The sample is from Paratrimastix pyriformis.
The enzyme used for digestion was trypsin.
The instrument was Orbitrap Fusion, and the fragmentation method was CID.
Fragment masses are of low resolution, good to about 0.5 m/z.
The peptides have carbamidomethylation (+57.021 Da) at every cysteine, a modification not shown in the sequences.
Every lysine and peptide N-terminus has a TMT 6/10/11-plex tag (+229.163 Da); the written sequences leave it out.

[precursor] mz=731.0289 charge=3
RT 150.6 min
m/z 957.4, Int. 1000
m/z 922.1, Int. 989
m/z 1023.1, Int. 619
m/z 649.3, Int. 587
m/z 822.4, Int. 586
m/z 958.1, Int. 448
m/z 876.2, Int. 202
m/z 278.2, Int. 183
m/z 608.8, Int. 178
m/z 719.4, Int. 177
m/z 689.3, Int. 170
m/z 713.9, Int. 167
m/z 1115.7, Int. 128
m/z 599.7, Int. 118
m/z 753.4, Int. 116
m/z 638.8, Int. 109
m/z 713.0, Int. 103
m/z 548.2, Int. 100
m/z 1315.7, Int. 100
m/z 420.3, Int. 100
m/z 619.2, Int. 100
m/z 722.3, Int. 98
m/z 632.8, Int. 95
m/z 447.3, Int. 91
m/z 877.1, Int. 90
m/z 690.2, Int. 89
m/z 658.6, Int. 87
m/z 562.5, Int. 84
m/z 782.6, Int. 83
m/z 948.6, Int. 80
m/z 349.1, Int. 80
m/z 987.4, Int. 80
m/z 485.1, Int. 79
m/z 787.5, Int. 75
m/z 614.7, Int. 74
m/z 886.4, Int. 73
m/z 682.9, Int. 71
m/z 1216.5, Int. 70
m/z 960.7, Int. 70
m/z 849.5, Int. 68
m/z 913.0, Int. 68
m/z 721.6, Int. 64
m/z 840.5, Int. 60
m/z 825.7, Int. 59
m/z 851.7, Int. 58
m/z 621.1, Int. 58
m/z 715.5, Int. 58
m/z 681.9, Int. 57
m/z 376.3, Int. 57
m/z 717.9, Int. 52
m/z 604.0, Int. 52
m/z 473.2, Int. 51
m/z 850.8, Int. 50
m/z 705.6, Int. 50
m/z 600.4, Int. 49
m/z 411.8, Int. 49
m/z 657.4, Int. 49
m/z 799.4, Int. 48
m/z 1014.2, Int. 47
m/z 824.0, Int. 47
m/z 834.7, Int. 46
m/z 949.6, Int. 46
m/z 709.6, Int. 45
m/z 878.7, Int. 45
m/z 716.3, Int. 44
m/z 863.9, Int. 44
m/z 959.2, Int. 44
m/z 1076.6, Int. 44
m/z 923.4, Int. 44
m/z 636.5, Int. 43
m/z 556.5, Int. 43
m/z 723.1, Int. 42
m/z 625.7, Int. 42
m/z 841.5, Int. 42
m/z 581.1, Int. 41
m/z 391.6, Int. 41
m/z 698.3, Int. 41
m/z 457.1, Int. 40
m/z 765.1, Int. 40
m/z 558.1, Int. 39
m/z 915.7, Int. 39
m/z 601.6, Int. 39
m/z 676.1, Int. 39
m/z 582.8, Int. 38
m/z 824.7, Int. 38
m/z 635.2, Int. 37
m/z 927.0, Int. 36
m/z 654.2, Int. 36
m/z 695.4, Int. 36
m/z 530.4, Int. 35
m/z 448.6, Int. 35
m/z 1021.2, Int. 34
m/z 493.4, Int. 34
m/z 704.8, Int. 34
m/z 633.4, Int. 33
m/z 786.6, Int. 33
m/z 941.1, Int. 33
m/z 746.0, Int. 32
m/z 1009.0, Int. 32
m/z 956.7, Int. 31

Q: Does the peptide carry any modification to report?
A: No, nothing to report.

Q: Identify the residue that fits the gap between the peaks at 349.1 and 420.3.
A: The gap comes to 71.2. The residue that fits is alanine (A), residue mass 71.0.

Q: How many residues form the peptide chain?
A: Peptide length = 18 residues.

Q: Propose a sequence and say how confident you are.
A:
1. GFGYVSFQTVEQAQAAMQ	almost certain, 99%

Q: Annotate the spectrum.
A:
* 278.2 = y2
* 349.1 = y3
* 420.3 = y4
* 548.2 = y5
* 608.8 = b9²⁺
* 619.2 = y6
* 649.3 = b10-H2O²⁺
* 654.2 = b4
* 658.6 = b10²⁺
* 713.9 = b11-H2O²⁺
* 753.4 = b5
* 822.4 = b13²⁺
* 840.5 = b6
* 841.5 = b6 iso1
* 876.2 = y8
* 877.1 = y8 iso1
* 922.1 = b15²⁺
* 957.4 = b16²⁺
* 987.4 = b7
* 1023.1 = b17²⁺
* 1076.6 = y10
* 1115.7 = b8
* 1216.5 = b9
* 1315.7 = b10

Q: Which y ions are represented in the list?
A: y2, y3, y4, y5, y6, y8 and y10.

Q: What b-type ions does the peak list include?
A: b4, b5, b6, b7, b8, b9, b10, b13, b15, b16 and b17.